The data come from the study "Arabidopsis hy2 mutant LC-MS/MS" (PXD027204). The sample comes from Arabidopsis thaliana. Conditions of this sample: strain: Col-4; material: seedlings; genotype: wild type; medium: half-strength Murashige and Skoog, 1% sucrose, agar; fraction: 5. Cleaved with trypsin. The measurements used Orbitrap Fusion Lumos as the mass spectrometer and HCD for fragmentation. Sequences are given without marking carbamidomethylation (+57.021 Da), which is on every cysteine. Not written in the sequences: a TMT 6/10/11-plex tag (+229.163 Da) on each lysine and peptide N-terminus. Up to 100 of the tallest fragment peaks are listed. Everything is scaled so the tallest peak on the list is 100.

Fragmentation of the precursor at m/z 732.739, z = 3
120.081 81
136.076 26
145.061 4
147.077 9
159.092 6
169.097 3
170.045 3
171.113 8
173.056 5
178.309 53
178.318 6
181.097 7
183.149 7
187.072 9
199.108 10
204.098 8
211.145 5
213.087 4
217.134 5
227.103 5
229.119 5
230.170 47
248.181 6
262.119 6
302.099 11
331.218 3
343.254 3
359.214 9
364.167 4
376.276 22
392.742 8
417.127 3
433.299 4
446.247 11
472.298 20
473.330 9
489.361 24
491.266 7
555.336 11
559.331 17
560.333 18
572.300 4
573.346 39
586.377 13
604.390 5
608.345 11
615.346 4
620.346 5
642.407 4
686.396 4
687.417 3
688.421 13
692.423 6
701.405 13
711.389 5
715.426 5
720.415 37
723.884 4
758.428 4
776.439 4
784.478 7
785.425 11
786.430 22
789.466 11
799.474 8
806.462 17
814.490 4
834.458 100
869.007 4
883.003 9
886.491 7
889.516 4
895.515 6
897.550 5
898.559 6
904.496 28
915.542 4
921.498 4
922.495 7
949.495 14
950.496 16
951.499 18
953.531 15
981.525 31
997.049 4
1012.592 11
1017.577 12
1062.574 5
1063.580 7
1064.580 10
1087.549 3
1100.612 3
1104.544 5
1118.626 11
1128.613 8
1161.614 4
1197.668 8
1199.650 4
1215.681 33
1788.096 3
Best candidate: EITFNFPTIDKLDGQ [near certain]
PTMs: only the fixed ones
Matched intensity: 57%
Backbone bonds with an ion: 13 of 14
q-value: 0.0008
Protein: Ribulose bisphosphate carboxylase large chain (rbcL, O03042)
Residues: 464-478
Measured neutral mass: 2195.195 Da
Order taken from the database: L12-D13
Fragment ions: 120.08 -> imm(F), 145.06 -> int(DG-CO), 147.08 -> y1, 171.11 -> int(PT-CO), 173.06 -> int(DG), 181.10 -> int(PT-H2O), 187.07 -> y2-NH3, 199.11 -> int(PT), 204.10 -> y2, 229.12 -> int(ID), 230.17 -> cleaved tag, 262.12 -> int(FN), 302.10 -> y3-NH3, 331.22 -> a1, 359.21 -> b1, 472.30 -> b2, 555.34 -> b3-H2O, 573.35 -> b3, 586.38 -> int(IDK), 608.35 -> y9^2+, 692.42 -> a4, 701.41 -> int(DKLD), 720.42 -> b4, 784.48 -> int(PTIDK), 789.47 -> y5, 806.46 -> a5, 834.46 -> b5, 883.00 -> b11^2+, 886.49 -> y6-H2O, 904.50 -> y6, 953.53 -> a6, 981.53 -> b6, 997.05 -> b13^2+, 1017.58 -> y7, 1100.61 -> y8-H2O, 1118.63 -> y8, 1161.61 -> b8-H2O, 1197.67 -> y9-H2O, 1215.68 -> y9